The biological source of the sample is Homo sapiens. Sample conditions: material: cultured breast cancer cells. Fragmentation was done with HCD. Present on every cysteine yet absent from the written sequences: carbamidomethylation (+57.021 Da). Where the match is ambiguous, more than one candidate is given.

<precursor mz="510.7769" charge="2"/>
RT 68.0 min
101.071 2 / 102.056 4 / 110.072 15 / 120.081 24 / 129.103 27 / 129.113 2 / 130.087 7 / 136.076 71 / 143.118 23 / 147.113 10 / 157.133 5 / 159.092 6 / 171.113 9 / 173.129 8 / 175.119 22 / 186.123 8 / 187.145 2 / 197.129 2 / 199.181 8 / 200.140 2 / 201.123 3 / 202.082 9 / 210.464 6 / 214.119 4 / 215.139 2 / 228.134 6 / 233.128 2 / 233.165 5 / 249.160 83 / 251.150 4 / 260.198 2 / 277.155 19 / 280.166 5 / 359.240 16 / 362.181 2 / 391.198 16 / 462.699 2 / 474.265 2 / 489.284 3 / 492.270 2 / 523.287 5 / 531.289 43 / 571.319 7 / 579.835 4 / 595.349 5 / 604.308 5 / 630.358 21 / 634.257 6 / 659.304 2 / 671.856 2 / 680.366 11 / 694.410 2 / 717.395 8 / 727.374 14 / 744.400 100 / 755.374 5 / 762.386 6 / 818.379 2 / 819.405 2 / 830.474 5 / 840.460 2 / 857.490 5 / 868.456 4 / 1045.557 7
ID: YINVGDLAR, probability 80%; else YINVNLER, probability 10%
Measured neutral mass: 1019.539 Da
Identified fragments, assuming the first:
129.113: immonium R
136.076: immonium Y
175.119: y1
186.123: int. NV-CO
200.140: int. IN-CO
214.119: int. NV
228.134: int. IN
249.160: a2
277.155: b2
359.240: y3
391.198: b3
474.265: y4
531.289: y5
630.358: y6
727.374: y7-NH3
744.400: y7
840.460: y8-NH3
857.490: y8